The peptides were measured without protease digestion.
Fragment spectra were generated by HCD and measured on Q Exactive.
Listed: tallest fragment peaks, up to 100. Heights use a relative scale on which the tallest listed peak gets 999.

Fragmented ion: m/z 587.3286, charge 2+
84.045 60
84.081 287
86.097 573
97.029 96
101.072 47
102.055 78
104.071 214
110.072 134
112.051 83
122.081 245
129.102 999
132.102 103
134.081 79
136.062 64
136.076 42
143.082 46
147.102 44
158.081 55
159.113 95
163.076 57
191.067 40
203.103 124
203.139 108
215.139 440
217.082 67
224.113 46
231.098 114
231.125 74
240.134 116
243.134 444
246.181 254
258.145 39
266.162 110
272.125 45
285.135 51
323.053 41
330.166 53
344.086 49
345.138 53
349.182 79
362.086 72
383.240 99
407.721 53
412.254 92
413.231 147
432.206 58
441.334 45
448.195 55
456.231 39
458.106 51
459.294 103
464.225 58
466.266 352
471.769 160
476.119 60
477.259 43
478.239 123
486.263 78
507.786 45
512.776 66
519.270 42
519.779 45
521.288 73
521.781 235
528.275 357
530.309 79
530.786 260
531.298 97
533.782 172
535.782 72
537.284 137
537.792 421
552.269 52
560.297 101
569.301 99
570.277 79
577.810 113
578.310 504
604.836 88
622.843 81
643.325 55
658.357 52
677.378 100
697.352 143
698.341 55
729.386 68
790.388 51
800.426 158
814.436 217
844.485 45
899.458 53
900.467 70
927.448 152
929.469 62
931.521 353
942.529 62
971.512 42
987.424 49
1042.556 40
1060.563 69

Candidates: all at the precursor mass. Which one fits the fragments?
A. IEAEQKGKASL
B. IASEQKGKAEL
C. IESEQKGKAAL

IESEQKGKAAL, candidate C. How many b and y ions does each candidate match? 8 for A, 5 for B and 15 for C.

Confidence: almost certain, 99%
Annotated peaks: 84.045 = Imm-E-18; 84.081 = Imm-K-17; 86.097 = Imm-L/I; 101.072 = Imm-Q; 102.055 = Imm-E; 132.102 = y1; 203.139 = y2; 215.139 = a2; 243.134 = b2; 330.166 = b3; 345.138 = internal SEQ; 349.182 = b6-18(2+); 459.294 = y5; 466.266 = y9(2+); 477.259 = b9-18(2+); 486.263 = b9(2+); 512.776 = b10-18(2+); 521.781 = b10(2+); 530.786 = y10(2+); 697.352 = b6-18; 698.341 = b6-17; 844.485 = y8; 900.467 = b8; 931.521 = y9; 971.512 = b9; 1042.556 = b10; 1060.563 = y10
Looks chimeric with: TEKHFFHKV [z=2] - 231.098 = b2; 246.181 = y2; 383.240 = y3; 530.309 = y4; 677.378 = y5; 790.388 = b6; 814.436 = y6; 927.448 = b7; 942.529 = y7